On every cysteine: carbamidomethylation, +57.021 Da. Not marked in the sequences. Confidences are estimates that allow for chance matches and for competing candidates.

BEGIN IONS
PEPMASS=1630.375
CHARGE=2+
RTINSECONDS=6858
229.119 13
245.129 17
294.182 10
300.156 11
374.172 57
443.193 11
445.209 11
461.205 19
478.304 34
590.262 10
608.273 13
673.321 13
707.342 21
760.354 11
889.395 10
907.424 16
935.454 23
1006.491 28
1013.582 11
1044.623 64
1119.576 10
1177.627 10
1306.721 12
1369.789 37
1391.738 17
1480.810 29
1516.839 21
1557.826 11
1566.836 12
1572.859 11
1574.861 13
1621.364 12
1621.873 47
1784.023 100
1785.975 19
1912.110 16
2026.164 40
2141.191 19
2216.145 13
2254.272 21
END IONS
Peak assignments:
  294.182 y2
  478.304 y4
  1044.623 y9
  1369.789 y12
  1784.023 y16
  1912.110 y17
  2026.164 y18
  1013.582 y18++
  2141.191 y19
  2254.272 y20
  1480.810 y26++
  1572.859 y28++
  229.119 b2
  300.156 b3
  673.321 b6
  760.354 b7
  907.424 b8
  1006.491 b9
  1119.576 b10
  2216.145 b20
  1391.738 b25++
  1177.627 b21-H2O++
  1621.364 p-H2O++
  1621.873 p-NH3++
  245.129 internal PF
  374.172 internal PFE
  445.209 internal APFE
  461.205 internal PFES
  608.273 internal PFESF
  707.342 internal PFESFV
Top hit: DLAPFESFVLDNKPLGFPLDRPVVDALFK
ID confidence: 99%
Molecular formula: C155H235N35O42
Calculated monoisotopic mass: 3258.7329 Da
Taxon: Bombyx mori

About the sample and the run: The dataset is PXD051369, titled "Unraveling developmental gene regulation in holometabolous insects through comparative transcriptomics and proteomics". Sample source (organism): Bombyx mori. Sample conditions: material: whole animal; time: pupa, day 3 post-pupation; stage: pupa. The sample was digested using trypsin. These are HCD spectra acquired on Orbitrap Exploris 480.